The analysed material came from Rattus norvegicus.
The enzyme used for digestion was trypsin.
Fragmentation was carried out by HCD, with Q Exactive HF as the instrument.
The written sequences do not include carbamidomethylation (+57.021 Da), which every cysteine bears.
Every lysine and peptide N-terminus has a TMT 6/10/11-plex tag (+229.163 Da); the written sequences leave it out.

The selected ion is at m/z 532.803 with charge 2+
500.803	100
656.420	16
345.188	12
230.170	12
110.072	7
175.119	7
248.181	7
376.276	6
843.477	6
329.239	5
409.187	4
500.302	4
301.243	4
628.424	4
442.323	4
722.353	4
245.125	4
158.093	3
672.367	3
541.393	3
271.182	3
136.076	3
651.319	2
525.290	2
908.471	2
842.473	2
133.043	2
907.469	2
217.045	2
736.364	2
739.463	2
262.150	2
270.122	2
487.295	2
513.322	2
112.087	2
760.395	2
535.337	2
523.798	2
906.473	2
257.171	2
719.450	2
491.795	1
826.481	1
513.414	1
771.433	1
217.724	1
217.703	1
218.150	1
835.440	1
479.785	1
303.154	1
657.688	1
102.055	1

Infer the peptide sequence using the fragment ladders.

The neutral mass of the precursor (m/z 532.803, 2+) is 1063.591 Da.

The y series is read from the C-terminus and starts from water plus a proton (19.018):
y1 175.119: +156.101 = R
y2 262.150: +87.031 = S
y3 409.187: +147.037 = M(+15.99)
y 736.364: +327.177 = a stretch that the mass alone does not identify
Gap between the last y ion and the whole peptide (MH+): 328.23 = V with the terminal +229.16

The b series is read from the N-terminus and starts from a proton (1.007):
b1 329.239: +328.232 = V with the terminal +229.16
b2 442.323: +113.084 = L/I
b3 541.393: +99.070 = V
b4 656.420: +115.027 = D
Difference between MH+ less water and the last b ion: 390.17 = a stretch that the mass alone does not identify

The matching peptide is VLVDM[+15.9949]SR; 1063.590 Da is its calculated mass. Caveat: nothing in these steps tells L from I.

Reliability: 0.99
What each peak is: imm. R-NH3 = 112.087; y1-NH3 = 158.093; y1 = 175.119; tag ion = 230.170; y2-NH3 = 245.125; y2 = 262.150; a1 = 301.243; b1 = 329.239; y3-CH4SO = 345.188; y3 = 409.187; b2 = 442.323; precursor-CH4SO²⁺ = 500.803; precursor-H2O²⁺ = 523.798; b3 = 541.393; a4 = 628.424; b4 = 656.420; y6-CH4SO = 672.367; y6 = 736.364